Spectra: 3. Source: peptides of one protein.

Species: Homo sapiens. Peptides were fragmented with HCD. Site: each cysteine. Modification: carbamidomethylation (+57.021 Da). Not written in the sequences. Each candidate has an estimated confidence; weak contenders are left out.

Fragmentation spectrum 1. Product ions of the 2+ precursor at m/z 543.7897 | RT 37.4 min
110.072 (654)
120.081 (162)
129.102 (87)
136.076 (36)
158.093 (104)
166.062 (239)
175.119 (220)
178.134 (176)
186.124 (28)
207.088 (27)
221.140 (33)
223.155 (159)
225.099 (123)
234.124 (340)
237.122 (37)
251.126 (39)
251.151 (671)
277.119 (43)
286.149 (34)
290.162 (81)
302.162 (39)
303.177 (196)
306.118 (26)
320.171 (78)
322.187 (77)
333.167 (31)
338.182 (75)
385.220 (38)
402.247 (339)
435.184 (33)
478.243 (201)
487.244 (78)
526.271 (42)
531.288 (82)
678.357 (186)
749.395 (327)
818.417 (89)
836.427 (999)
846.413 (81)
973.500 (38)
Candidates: {"LHSAFEVGAR": "99%"}
Peak labels:
imm. H 110.072
imm. F 120.081
y1-NH3 158.093
y1 175.119
int. HS-H2O 207.088
a2 223.155
int. HS 225.099
b2 251.151
int. FE 277.119
y3-NH3 286.149
y3 303.177
b3-H2O 320.171
b3 338.182
y4-NH3 385.220
y4 402.247
int. SAFE 435.184
y9-H2O++ 478.243
y9++ 487.244
y5 531.288
y6 678.357
y7 749.395
y8-H2O 818.417
y8 836.427

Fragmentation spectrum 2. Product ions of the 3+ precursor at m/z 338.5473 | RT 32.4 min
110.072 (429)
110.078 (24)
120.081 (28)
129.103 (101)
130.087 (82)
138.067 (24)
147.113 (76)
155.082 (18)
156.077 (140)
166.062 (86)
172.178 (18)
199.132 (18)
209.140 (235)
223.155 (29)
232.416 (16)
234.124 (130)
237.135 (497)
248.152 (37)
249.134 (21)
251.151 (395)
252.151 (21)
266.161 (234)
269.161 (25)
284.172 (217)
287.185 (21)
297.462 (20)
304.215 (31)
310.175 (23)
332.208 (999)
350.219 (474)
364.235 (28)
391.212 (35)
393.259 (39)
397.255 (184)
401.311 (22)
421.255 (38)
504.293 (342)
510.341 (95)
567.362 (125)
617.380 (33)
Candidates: {"HVLPGLIHK": "99%"}
Peak labels:
imm. H 110.072
y1-H2O 129.103
y1-NH3 130.087
y1 147.113
int. PG 155.082
y3++ 199.132
a2 209.140
int. IH-CO 223.155
b2 237.135
int. IH 251.151
y2-H2O 266.161
y2 284.172
b3-H2O 332.208
b3 350.219
int. LIH 364.235
y3 397.255
int. GLIH 421.255
b5 504.293
y4 510.341
y5 567.362
b6 617.380

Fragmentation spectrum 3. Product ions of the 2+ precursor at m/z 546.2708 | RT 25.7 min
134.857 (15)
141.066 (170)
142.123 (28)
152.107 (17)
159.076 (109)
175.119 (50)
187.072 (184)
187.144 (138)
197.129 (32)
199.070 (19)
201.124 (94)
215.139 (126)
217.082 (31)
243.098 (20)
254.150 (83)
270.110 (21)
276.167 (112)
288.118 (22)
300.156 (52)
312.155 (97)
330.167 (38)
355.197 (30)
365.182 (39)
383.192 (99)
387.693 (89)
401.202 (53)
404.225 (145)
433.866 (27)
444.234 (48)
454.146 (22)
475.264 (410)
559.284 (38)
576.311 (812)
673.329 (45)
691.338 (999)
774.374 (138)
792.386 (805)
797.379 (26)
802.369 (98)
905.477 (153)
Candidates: {"ADLTDTAQTR": "99%"}
Peak labels:
a2 159.076
y1 175.119
b2 187.072
int. LT-CO 187.144
int. LT-H2O 197.129
int. TD-H2O 199.070
int. LT 215.139
int. TD 217.082
int. DTA-H2O 270.110
y2 276.167
int. DTA 288.118
b3 300.156
int. DLT-H2O 312.155
int. DLT 330.167
b4-H2O 383.192
y7-H2O++ 387.693
b4 401.202
y3 404.225
y8-H2O++ 444.234
y4 475.264
y5-NH3 559.284
y5 576.311
y6-H2O 673.329
y6 691.338
y7-H2O 774.374
y7 792.386
y8 905.477

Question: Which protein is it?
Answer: GDP-L-fucose synthase (GFUS, Q13630).

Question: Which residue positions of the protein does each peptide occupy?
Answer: ADLTDTAQTR (46-55), LHSAFEVGAR (98-107), HVLPGLIHK (186-194).

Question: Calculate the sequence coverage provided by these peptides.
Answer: 29 of 321 residues, which is 9%.